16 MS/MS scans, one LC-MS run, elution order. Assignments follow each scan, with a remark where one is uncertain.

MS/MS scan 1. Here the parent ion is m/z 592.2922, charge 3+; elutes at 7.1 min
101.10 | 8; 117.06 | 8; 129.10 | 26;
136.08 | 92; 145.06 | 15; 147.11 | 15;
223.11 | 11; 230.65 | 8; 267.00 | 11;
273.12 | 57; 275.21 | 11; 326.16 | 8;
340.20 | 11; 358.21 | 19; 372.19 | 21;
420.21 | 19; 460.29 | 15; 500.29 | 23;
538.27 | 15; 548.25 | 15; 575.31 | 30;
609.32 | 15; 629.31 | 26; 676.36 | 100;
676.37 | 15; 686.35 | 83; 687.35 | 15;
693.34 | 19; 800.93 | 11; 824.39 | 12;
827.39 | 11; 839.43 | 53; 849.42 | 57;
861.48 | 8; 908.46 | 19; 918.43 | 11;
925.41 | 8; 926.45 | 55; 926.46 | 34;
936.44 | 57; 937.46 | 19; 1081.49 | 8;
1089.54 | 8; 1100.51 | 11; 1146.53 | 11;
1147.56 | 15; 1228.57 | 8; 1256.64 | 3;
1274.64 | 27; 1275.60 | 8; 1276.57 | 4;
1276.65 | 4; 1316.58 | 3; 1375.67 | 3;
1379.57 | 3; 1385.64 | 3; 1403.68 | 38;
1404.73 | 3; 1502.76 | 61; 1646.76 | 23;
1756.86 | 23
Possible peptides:
* KSGQVEGYSYTDANKK, firm
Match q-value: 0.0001; Precursor neutral mass: 1773.855 Da; Order not shown by the fragments: S2-V5, A13-N14
Peaks accounted for: y_6 676.36 | Y immonium 136.08 | b_7 686.35 | b_8 849.42 | b_9 936.44 | y_7 839.43 | y_8 926.46 | y_5 575.31 | y_1-H2O 129.10 | b_6 629.31 | y_15 1646.76 | b_5 500.29 | y_7++ 420.21 | y_8-H2O 908.46 | y_1 147.11 | internal-SG 145.06 | y_4 460.29 | y_2 275.21 | b_9-H2O 918.43 | y_10 1146.53 | y_4++ 230.65 | b_10-H2O 1081.49 | y_9 1089.54 | y_11 1275.60

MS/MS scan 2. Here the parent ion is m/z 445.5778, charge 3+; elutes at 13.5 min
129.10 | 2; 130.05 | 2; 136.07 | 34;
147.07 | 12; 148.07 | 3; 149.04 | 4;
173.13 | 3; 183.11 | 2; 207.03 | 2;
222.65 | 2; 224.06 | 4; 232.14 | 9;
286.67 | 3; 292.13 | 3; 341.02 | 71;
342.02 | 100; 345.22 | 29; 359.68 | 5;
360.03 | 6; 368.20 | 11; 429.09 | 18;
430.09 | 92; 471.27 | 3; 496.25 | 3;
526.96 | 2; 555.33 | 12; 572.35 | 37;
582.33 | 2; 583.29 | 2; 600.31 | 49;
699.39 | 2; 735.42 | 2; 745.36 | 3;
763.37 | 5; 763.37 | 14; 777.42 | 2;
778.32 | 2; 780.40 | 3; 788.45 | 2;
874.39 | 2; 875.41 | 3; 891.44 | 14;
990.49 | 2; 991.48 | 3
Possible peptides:
* SRLNEYQVIGR, firm
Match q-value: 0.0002; Precursor neutral mass: 1333.712 Da; Order not shown by the fragments: S1-N4, G10-R11
Peaks accounted for: b_5 600.31 | y_5 572.35 | Y immonium 136.07 | y_3 345.22 | b_7 891.44 | b_6 763.37 | y_5-NH3 555.33 | y_2 232.14 | b_4 471.27 | b_6-H2O 745.36 | y_6 735.42 | b_5-NH3 583.29 | b_7-NH3 874.39 | b_8 990.49

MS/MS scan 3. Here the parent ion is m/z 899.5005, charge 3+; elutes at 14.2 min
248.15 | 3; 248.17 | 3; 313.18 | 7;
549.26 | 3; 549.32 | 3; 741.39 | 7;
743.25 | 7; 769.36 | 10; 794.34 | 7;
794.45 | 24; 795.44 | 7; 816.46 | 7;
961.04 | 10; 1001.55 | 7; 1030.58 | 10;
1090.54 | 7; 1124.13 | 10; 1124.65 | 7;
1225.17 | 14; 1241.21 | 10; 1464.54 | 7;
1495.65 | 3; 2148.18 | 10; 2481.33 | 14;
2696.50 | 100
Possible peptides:
* SKPHVNIGTIGHVDHGKTTLTAAITK, tentative
Precursor neutral mass: 2695.480 Da
Peaks accounted for: p 2696.50 | y_24 2481.33 | b_24++ 1225.17 | y_19++ 961.04 | b_10-NH3 1030.58 | y_22++ 1124.13 | y_24++ 1241.21 | y_21 2148.18 | y_23+++ 795.44 | y_16-H2O++ 816.46 | b_5 549.32

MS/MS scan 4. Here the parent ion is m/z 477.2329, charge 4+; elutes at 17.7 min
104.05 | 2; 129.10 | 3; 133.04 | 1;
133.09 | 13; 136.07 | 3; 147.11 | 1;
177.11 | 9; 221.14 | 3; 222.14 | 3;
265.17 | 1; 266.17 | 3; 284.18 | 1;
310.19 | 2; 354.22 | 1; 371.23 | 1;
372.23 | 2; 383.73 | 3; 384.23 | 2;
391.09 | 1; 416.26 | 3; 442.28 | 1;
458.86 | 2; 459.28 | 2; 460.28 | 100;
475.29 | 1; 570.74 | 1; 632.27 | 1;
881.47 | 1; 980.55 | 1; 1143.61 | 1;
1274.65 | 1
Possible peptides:
* C[+57.0215]DDKIMYVDYKNITK, good
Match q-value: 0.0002; Precursor neutral mass: 1904.902 Da; Order not shown by the fragments: C1-D3, K4-I5, Y10-K11, N12-T14
Peaks accounted for: Y immonium 136.07 | y_6++ 383.73 | y_1-H2O 129.10 | M immonium 104.05 | b_5 632.27 | y_1 147.11 | b_9++ 570.74 | y_9 1143.61 | y_4 475.29 | y_7 881.47 | y_10 1274.65 | b_3 391.09 | a_1 133.04 | y_8 980.55

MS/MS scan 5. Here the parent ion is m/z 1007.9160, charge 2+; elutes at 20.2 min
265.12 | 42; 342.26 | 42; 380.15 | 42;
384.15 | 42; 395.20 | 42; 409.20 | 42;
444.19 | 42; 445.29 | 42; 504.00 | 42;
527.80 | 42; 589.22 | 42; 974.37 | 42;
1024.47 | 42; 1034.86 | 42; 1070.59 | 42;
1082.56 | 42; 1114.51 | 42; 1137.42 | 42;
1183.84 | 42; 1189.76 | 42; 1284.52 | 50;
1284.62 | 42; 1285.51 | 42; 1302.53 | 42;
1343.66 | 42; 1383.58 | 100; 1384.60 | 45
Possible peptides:
* SADEGATVFYTC[+57.0215]TGC[+57.0215]GYR, good
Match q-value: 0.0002; Precursor neutral mass: 2013.817 Da; Order not shown by the fragments: S1-T7, T11-C12, T13-C15, G16-R18
Peaks accounted for: y_11 1383.58 | y_10 1284.52 | y_3 395.20 | y_8 974.37 | y_9 1137.42 | b_12 1302.53

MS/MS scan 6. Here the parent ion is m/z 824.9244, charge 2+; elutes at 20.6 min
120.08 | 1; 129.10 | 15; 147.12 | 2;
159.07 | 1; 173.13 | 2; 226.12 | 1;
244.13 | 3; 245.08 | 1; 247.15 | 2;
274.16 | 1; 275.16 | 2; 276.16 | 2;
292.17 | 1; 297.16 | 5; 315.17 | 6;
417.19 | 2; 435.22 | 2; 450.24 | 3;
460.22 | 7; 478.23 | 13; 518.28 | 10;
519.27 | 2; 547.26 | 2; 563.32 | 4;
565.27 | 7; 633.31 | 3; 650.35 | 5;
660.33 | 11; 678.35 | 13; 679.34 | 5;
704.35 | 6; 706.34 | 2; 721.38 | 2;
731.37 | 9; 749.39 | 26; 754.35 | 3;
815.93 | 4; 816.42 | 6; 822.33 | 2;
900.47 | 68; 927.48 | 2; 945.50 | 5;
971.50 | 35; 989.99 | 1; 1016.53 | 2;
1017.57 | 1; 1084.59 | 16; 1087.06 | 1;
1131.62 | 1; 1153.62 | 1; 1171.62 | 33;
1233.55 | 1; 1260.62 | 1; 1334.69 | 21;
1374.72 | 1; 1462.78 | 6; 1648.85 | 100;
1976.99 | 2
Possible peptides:
* ADKYSLAPVADELEK, firm
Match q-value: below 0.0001; Precursor neutral mass: 1647.834 Da; Order not shown by the fragments: A1-D2, P8-V9, L13-K15
Peaks accounted for: p 1648.85 | y_8 900.47 | y_9 971.50 | y_11 1171.62 | b_7 749.39 | y_12 1334.69 | y_10 1084.59 | y_1-H2O 129.10 | b_6 678.35 | b_4 478.23 | b_6-H2O 660.33 | y_4 518.28 | b_7-H2O 731.37 | b_5 565.27 | b_4-H2O 460.22 | y_13 1462.78 | p-NH3++ 816.42 | y_6 704.35 | b_3 315.17 | a_6 650.35 | b_9 945.50 | b_3-H2O 297.16 | p-H2O++ 815.93 | internal-DK 244.13 | a_4 450.24 | y_5 633.31 | internal-YSLA 435.22 | b_5-H2O 547.26 | b_9-H2O 927.48 | b_12 1260.62 | internal-DE 245.08 | y_11-H2O 1153.62

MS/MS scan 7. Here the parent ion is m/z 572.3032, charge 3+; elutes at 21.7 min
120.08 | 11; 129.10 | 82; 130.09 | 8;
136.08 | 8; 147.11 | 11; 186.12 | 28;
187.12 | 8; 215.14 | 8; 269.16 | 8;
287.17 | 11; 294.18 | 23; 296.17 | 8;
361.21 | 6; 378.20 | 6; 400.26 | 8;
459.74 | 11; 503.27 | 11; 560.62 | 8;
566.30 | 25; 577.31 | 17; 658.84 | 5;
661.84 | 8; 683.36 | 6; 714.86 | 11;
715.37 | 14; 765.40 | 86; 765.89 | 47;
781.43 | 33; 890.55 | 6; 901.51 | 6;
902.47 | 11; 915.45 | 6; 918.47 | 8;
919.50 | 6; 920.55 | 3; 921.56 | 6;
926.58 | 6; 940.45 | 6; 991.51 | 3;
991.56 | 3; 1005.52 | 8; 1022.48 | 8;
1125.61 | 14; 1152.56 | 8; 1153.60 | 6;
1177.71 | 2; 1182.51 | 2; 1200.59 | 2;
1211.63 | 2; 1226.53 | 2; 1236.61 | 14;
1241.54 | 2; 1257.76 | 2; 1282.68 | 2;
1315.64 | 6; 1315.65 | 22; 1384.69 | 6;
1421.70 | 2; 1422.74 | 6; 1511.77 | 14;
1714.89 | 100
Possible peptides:
* GKTLYFSHGFSPVFK, firm
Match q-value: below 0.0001; Precursor neutral mass: 1713.888 Da; Order not shown by the fragments: G1-K2, F10-P12, F14-K15
Peaks accounted for: p 1714.89 | y_13++ 765.40 | y_1-H2O 129.10 | y_7 781.43 | b_2 186.12 | p-H2O+++ 566.30 | y_2 294.18 | y_11 1315.65 | y_13-H2O 1511.77 | y_12++ 714.86 | F immonium 120.08 | b_3 287.17 | y_8++ 459.74 | y_9++ 503.27 | y_1-NH3 130.09 | Y immonium 136.08 | internal-TL 215.14 | b_3-H2O 269.16 | b_4 400.26 | b_12++ 661.84 | y_8 918.47 | y_9 1005.52 | y_10 1152.56 | internal-TLY 378.20 | b_9 991.51 | b_13 1421.70

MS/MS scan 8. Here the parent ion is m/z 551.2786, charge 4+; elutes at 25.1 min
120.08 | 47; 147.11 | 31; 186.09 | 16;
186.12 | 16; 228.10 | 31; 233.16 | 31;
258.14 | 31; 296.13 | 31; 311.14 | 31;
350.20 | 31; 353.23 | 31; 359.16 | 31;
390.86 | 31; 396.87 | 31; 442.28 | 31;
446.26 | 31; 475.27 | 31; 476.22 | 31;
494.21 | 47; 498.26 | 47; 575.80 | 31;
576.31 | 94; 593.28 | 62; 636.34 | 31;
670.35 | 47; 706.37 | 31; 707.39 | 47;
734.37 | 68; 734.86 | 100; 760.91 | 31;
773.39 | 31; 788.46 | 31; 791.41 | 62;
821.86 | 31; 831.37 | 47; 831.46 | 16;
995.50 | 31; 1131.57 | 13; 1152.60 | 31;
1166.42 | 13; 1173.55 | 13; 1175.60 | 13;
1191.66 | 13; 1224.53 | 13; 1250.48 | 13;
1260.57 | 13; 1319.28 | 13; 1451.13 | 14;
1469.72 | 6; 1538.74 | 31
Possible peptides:
* SGVDYVIESTGVFTTKDGAQK, good
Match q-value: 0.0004; Precursor neutral mass: 2201.085 Da; Order not shown by the fragments: S1-D4, Y5-V6, S9-T10, G11-V12, F13-Q20
Peaks accounted for: y_14++ 734.86 | y_11++ 576.31 | b_7 734.37 | y_15++ 791.41 | y_9++ 498.26 | y_13++ 670.35 | y_1 147.11 | y_2-NH3 258.14 | b_4 359.16 | a_7 706.37 | y_9 995.50 | b_15-H2O 1538.74

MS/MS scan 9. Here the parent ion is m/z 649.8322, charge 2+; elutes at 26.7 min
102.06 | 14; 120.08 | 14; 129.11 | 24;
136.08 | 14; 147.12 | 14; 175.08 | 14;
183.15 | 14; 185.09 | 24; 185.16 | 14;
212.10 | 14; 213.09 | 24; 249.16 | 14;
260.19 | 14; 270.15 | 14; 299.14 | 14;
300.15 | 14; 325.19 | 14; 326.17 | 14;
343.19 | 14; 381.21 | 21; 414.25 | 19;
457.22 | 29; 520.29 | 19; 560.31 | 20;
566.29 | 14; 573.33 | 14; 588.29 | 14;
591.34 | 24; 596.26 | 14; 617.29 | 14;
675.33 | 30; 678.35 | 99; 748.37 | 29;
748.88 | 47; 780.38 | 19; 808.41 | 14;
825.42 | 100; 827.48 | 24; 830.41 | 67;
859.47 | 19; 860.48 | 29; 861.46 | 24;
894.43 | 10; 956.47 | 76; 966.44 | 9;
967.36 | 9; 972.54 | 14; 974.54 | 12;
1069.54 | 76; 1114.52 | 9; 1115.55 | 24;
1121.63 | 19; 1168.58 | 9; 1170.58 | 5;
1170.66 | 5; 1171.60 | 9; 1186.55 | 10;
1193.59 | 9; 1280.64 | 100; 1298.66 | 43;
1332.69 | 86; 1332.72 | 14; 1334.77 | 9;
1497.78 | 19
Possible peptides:
* QTLMFSATFPR, firm
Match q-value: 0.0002; Precursor neutral mass: 1297.650 Da; Order not shown by the fragments: T8-R11
Peaks accounted for: y_7 825.42 | y_6 678.35 | y_8 956.47 | y_9 1069.54 | b_4-NH3 457.22 | b_2-NH3 213.09 | y_5 591.34 | y_4 520.29 | F immonium 120.08 | b_2-H2O 212.10 | b_3-H2O 325.19 | b_3-NH3 326.17 | y_7-NH3 808.41 | y_10 1170.58

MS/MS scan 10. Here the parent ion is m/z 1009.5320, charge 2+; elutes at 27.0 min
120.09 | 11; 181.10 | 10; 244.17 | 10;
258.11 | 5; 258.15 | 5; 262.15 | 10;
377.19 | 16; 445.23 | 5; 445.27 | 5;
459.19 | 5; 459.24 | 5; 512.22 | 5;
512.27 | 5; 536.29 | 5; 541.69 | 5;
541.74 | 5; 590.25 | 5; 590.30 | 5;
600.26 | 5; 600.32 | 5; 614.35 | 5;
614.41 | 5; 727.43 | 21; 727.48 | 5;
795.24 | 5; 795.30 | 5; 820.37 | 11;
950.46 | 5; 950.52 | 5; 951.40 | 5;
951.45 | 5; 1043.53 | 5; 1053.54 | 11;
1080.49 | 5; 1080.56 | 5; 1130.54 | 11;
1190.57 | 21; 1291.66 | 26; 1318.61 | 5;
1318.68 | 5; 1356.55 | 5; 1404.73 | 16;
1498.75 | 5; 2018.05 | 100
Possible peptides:
* LSGIDKLTMEQLQAIDSR, good
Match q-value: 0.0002; Precursor neutral mass: 2017.049 Da; Order not shown by the fragments: L1-G3, I4-K6, M9-D16, S17-R18
Peaks accounted for: p 2018.05 | b_7 727.43 | y_10 1190.57 | y_12 1404.73 | y_2 262.15 | b_3 258.15 | b_6 614.35

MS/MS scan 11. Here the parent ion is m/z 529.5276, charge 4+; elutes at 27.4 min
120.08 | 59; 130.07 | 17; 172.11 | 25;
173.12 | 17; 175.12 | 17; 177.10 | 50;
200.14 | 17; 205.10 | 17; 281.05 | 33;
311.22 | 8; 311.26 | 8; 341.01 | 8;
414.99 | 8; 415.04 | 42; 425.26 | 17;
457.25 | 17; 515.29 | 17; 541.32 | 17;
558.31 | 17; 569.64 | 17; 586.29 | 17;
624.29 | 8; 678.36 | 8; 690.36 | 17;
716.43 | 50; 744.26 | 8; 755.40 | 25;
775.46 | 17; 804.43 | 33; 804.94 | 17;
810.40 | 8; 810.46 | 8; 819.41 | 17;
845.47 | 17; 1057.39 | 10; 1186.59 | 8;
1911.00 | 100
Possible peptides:
* GFGFVTFKDRDVLEESLR, tentative
Precursor neutral mass: 2114.081 Da
Peaks accounted for: y_16 1911.00 | F immonium 120.08 | a_2 177.10 | y_13++ 804.43 | b_2 205.10 | y_14+++ 569.64 | y_7 845.47

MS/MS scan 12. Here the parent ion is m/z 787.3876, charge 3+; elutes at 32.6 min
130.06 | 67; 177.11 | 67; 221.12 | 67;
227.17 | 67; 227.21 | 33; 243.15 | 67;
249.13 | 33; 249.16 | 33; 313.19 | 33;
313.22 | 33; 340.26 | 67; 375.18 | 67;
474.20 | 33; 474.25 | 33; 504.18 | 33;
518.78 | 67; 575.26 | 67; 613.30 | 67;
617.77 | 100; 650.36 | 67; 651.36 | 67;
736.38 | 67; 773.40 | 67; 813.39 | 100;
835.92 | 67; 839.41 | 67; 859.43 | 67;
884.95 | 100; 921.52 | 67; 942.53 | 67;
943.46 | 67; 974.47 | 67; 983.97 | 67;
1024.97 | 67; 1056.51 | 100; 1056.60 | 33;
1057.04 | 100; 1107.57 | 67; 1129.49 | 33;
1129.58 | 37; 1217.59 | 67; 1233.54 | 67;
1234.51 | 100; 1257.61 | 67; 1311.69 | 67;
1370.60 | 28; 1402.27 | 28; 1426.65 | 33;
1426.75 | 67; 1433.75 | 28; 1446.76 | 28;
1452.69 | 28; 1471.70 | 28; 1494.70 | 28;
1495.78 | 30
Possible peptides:
* FTGATDPLMDLYNASLPYDKK, good
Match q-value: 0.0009; Precursor neutral mass: 2359.141 Da; Order not shown by the fragments: F1-T2, G3-P7, L8-M9, L11-N13, A14-L16, P17-K21
Peaks accounted for: y_19++ 1056.51 | a_2 221.12 | b_6-H2O 575.26 | y_5 650.36 | y_14++ 835.92 | y_8 921.52 | y_17-NH3++ 983.97 | y_11 1311.69 | y_12 1426.75 | b_2 249.13

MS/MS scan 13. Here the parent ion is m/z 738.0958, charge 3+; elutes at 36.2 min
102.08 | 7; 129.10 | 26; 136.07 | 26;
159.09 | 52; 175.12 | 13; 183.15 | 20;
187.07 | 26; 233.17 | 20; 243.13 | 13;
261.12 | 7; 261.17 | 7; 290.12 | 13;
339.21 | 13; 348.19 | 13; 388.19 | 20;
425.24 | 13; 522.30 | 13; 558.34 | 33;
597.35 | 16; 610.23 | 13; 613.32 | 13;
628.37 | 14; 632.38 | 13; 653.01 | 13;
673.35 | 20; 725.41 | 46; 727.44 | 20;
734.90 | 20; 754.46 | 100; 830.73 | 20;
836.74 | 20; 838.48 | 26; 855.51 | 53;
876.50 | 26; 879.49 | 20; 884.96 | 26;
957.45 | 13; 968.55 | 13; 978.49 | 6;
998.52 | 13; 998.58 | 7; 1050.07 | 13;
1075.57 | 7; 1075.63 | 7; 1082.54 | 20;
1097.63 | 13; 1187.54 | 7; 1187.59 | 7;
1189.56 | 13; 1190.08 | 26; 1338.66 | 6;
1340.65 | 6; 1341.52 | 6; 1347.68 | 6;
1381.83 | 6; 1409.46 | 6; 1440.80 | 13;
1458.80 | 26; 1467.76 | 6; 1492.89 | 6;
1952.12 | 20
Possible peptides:
* IFSLGDVVGKVELTPVAIAAGR, good
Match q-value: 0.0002; Precursor neutral mass: 2211.266 Da; Order not shown by the fragments: I1-F2, G5-V8, G9-V11, E12-L13, P15-V16, A17-R22
Peaks accounted for: y_8 754.46 | y_9 855.51 | y_6 558.34 | y_9-NH3 838.48 | y_18++ 876.50 | b_14 1458.80 | y_20 1952.12 | a_2 233.17 | b_3 348.19 | y_11 1097.63 | b_14-H2O 1440.80 | b_10-H2O 998.58 | y_14 1381.83

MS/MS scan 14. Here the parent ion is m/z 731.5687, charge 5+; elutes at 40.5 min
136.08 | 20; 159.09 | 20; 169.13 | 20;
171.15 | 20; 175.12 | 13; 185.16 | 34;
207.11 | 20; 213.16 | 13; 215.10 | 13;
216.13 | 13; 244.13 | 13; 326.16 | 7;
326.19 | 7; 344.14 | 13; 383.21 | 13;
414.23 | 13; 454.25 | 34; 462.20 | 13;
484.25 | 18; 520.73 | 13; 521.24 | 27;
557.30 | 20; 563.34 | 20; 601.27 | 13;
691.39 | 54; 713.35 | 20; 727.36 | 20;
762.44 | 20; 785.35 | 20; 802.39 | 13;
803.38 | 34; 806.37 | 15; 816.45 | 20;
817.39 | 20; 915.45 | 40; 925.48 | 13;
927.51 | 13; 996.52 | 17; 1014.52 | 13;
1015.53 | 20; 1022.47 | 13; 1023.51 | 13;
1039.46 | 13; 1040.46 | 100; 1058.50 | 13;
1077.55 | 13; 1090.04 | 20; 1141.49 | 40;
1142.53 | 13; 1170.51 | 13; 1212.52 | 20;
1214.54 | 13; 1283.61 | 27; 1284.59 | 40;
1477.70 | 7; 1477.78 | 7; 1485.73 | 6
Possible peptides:
* IVSDWSNIVVAYEPVWAIGTGLAATPDDAQETHK, good
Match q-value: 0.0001; Precursor neutral mass: 3652.807 Da; Order not shown by the fragments: I1-V2, S3-I8, V10-I18, G19-T20, G21-L22, P26-D28, A29-K34
Peaks accounted for: y_9 1040.46 | b_8 915.45 | y_10 1141.49 | a_2 185.16 | y_12 1283.61 | y_6 713.35 | Y immonium 136.08 | W immonium 159.09 | y_14++ 727.36 | b_7-NH3 785.35 | y_11 1212.52 | b_9-H2O 996.52 | y_16++ 806.37 | b_2 213.16 | internal-AAT 244.13 | internal-SNIV 414.23 | y_9++ 520.73 | b_9 1014.52 | y_9-H2O 1022.47

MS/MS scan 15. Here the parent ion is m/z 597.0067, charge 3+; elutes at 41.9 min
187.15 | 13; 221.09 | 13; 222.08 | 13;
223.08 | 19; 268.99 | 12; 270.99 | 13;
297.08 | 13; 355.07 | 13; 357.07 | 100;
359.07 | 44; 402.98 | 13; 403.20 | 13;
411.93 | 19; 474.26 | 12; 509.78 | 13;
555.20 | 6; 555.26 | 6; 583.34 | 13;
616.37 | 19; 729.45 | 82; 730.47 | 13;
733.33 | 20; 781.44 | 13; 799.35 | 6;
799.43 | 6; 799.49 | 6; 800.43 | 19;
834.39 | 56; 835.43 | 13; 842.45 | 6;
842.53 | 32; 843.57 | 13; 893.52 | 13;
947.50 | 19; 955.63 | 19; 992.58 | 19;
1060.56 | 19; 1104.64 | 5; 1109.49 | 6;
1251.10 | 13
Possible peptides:
* TIKDNFDLILNELLK, good
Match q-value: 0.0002; Precursor neutral mass: 1787.998 Da; Order not shown by the fragments: T1-D7, N11-E12, L13-K15
Peaks accounted for: y_6 729.45 | b_7 834.39 | y_7 842.53 | b_8 947.50 | y_8 955.63 | b_9 1060.56 | y_5 616.37 | y_3++ 187.15

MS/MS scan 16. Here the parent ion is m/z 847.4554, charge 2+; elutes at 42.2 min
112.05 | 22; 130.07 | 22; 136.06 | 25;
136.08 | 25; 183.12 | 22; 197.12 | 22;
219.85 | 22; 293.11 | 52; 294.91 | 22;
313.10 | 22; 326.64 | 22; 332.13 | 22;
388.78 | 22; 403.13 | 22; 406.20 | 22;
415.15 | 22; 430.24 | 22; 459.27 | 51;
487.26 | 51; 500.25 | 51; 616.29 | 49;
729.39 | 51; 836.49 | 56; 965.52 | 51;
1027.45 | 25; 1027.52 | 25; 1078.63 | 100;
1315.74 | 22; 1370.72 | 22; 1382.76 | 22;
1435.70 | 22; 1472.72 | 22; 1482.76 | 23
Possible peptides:
* GLDSATALEFLSITQK, tentative
Precursor neutral mass: 1692.896 Da
Peaks accounted for: y_9 1078.63 | y_7 836.49 | b_8 729.39 | y_8 965.52 | b_7 616.29

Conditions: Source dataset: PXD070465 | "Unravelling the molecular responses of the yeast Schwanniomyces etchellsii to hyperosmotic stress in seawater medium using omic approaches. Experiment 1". Sample details: organism: Schwanniomyces etchellsii; strain: CECT 11406; material: yeast cells. The proteins were cleaved with trypsin. Measurements were performed with TripleTOF 6600+ as the instrument.